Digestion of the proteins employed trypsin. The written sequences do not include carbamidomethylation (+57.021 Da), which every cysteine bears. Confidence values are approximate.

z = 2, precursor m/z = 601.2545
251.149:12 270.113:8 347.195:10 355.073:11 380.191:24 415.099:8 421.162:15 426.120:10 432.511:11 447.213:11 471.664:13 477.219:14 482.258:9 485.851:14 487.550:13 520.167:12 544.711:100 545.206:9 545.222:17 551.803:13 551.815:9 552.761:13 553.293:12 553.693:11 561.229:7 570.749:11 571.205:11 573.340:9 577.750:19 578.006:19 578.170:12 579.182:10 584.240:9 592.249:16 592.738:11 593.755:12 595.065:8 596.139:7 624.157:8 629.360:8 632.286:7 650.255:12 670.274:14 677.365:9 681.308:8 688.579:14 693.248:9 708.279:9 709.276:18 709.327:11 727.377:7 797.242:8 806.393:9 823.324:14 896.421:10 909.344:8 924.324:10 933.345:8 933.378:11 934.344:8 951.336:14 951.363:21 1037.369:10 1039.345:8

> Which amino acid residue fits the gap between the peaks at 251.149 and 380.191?
gap=129.042; residue=glutamate (E); residue mass=129.043

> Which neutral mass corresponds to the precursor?
1200.494 Da. Working: subtract the proton mass 1.00728 from the m/z, then multiply by 2.

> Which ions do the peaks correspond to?
- y5, 708.28
- y7, 951.36
- y8++, 544.71
- b2, 251.15
- b3, 380.19
- y7-H2O, 933.35
- precursor-H2O++, 592.25
- precursor-NH3++, 592.74
- internal NGY[+79.9663], 415.10
- y7-H2O isotope, 934.34

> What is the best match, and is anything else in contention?
IHENGY[+79.9663]NFK (high)

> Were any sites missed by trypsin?
No missed cleavages.

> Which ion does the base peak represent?
That's y8++ at m/z 544.711, in other words the last 8 residues (HENGYNFK), charge 2+.

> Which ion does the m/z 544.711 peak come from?
The identity of the m/z 544.711 peak is y8++: the last 8 residues (HENGYNFK), charge 2+.

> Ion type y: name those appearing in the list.
y5, y7 and y8.